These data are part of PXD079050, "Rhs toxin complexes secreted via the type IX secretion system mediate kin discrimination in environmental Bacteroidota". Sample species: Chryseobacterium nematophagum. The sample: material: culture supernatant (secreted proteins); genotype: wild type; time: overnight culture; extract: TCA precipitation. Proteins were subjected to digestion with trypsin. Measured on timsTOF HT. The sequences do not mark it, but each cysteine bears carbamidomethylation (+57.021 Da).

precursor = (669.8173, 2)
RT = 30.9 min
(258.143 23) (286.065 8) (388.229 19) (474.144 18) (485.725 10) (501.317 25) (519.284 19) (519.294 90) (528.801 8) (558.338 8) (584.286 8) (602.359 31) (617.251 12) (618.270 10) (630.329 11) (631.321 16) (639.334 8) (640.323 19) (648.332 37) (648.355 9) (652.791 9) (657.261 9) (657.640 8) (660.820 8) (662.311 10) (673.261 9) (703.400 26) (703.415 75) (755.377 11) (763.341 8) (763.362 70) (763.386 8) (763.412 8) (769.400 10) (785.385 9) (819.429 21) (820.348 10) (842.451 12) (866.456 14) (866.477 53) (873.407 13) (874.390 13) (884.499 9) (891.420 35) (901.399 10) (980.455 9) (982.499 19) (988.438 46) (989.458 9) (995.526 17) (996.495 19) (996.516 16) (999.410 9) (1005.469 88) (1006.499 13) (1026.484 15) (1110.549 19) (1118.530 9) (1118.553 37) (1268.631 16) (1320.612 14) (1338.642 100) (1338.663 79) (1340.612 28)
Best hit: GYINQDEPFQK [almost certain, 99%]
Modifications: none | Formula: C60H87N15O20 | Share of listed intensity explained: 41% | Protein's organism: Chryseobacterium nematophagum | Precursor neutral mass: 1337.620 Da | Order not fixed by the main ion series: G1-Y2, P8-K11
Assigned peaks: y2-NH3 at 258.143; y4 at 519.294; y5-H2O at 630.329; y5 at 648.332; precursor-H2O++ at 660.820; y6 at 763.362; b7 at 820.348; y7-H2O at 873.407; y7-NH3 at 874.390; y7 at 891.420; y8-NH3 at 988.438; y8 at 1005.469; y9 at 1118.553; precursor at 1338.642
Probably mixed in: NDDEYTTLVNR (2+, m/z 670.31): y3 at 388.229; b4 at 474.144; y4 at 501.317; y5 at 602.359; y6 at 703.415; y7 at 866.477; y9 at 1110.549